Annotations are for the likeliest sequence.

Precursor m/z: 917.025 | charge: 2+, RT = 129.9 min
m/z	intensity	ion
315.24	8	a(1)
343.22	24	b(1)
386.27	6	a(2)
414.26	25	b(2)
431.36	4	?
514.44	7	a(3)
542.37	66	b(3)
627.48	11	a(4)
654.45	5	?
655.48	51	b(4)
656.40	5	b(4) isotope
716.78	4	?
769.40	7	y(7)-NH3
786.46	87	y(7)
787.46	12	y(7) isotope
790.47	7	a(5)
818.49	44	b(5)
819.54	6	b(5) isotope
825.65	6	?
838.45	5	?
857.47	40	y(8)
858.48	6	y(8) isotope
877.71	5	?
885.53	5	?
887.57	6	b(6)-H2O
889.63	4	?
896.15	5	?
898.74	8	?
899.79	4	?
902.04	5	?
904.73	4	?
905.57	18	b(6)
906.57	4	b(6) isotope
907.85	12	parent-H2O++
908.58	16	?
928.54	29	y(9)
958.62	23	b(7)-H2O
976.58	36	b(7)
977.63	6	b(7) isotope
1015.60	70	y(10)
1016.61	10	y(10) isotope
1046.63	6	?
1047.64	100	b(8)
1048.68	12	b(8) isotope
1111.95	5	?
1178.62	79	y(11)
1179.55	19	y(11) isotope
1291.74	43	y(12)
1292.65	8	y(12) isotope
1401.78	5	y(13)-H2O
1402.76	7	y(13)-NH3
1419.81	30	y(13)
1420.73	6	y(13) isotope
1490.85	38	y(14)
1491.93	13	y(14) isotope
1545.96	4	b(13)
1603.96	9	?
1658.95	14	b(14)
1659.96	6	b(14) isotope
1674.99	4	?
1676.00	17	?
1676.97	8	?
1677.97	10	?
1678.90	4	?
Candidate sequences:
- [+229.1629]-LAQLYSAAPSNSLIR | 99%
Mods: a TMT 6/10/11-plex tag on the N-terminus | Chemical formula: C79[13C]4H138N21[15N]O24 | Cleavages seen: 10 of 14 | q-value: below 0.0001 | Measured neutral mass: 1832.035 Da

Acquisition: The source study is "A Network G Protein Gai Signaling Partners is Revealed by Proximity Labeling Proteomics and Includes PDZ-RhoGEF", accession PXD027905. Source organism: Homo sapiens. Digestion enzyme: trypsin. Instrument and fragmentation method: Orbitrap Fusion, CID. Fragment masses are of low resolution, good to about 0.5 m/z.